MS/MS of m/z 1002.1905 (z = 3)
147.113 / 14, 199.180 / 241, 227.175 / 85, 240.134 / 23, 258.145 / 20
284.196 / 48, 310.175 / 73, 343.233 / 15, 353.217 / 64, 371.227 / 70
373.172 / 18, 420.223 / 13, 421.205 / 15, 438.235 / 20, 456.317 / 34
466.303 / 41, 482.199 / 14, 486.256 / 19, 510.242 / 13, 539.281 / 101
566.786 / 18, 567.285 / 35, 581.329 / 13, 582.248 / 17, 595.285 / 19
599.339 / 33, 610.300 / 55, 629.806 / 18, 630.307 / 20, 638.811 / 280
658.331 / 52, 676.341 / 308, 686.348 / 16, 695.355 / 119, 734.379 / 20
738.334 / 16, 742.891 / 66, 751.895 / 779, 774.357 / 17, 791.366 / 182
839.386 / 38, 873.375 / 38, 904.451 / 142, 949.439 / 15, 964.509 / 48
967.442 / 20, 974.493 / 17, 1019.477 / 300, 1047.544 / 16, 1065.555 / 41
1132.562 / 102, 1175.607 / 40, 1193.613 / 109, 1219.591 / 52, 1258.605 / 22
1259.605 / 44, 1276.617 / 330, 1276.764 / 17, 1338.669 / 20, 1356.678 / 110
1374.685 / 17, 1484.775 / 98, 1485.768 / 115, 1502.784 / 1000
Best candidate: unassigned
Precursor neutral mass: 3003.550 Da

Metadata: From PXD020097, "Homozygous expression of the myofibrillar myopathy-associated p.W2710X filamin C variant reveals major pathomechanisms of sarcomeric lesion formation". Taxonomy: Mus musculus. Recorded for this sample: material: soleus muscle fiber sarcoplasm, laser-microdissected; extract: tryptic digest. Cleaved with trypsin. Instrument = Q Exactive.